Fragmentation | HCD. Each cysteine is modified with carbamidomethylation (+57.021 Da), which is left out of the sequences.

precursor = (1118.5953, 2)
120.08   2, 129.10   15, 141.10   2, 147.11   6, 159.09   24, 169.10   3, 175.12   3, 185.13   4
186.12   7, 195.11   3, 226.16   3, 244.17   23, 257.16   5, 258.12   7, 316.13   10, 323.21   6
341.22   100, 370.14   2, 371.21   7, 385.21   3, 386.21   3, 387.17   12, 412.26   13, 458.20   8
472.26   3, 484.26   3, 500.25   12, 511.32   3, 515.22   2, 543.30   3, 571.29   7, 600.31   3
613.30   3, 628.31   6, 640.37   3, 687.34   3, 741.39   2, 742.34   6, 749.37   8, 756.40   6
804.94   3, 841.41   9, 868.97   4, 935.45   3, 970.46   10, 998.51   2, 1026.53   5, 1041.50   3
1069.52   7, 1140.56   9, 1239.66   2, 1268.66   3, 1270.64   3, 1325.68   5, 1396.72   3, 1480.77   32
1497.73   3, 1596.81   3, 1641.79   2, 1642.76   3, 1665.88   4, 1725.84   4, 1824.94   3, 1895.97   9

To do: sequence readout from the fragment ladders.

Precursor (2+) at m/z 1118.5953: neutral mass 2235.176 Da.

Start at 19.018 (water plus a proton) and follow the y series from the C-terminus:
y1 147.11: +128.09 = K
y2 244.17: +97.06 = P
y3 341.22: +97.05 = P
y4 412.26: +71.04 = A
y5 511.32: +99.06 = V
y6 640.37: +129.05 = E
y(n) 1270.64: +630.27 = a gap (residues unknown)
y(n) 1480.77: +210.13 = maybe L/I + P; order not shown
y(n) 1665.88: +185.11 = maybe G + K; order not shown
From the end of the y ladder to the whole peptide (MH+): 570.30 = a gap (residues unknown)

b-ion ladder, read starting at the N-terminus, from a single proton (1.007):
b2 185.13: +184.12 = maybe A + L/I; order not shown
b3 371.21: +186.08 = W
b4 500.25: +129.04 = E
b5 571.29: +71.04 = A
b6 628.31: +57.02 = G
b7 756.40: +128.09 = K
b(n) 1239.66: +483.26 = a gap (residues unknown)
b(n) 1497.73: +258.07 = a mass that would fit E + E
b(n) 1596.81: +99.08 = V
b(n) 1725.84: +129.03 = E

From b 1239.66, y 1270.64 and the neutral mass: 273.11 = maybe C(+57.02) + L/I, or S + W; order not shown

Partial sequence: [184.12 Da]WEAGK[210.13 Da][273.11 Da][258.07 Da]VEVAPPK.

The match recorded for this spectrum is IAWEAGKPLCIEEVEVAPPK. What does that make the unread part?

Gap 184.12 -> IA (184.121)
Gap 210.13 -> PL (210.137)
Gap 273.11 -> C[Carbamidomethyl]I (273.115)
Gap 258.07 -> EE (258.085)
The peptide's calculated mass is 2235.161 Da.

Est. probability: 90%
Identified fragments: 129.10 [y1-H2O]; 141.10 [int(AP-CO)]; 147.11 [y1]; 159.09 [imm. W]; 169.10 [int(AP)]; 185.13 [b2]; 186.12 [int(GK)]; 195.11 [int(PP)]; 226.16 [y2-H2O]; 244.17 [y2]; 257.16 [int(AGK)]; 258.12 [int(AW)]; 316.13 [int(WE)]; 323.21 [y3-H2O]; 341.22 [y3]; 371.21 [b3]; 386.21 [int(EAGK)]; 387.17 [int(AWE)]; 412.26 [y4]; 458.20 [int(AWEA)]; 472.26 [a4]; 484.26 [int(PLCI)]; 500.25 [b4]; 511.32 [y5]; 543.30 [a5]; 571.29 [b5]; 613.30 [int(PLCIE)]; 628.31 [b6]; 640.37 [y6]; 742.34 [int(PLCIEE)]; 749.37 [b13²⁺]; 756.40 [b7]; 804.94 [y14²⁺]; 868.97 [y16²⁺]; 1026.53 [y18²⁺]; 1239.66 [b11]; 1270.64 [y11]; 1480.77 [y13]; 1497.73 [b13]; 1596.81 [b14]; 1665.88 [y15]; 1725.84 [b15]; 1824.94 [b16]; 1895.97 [b17]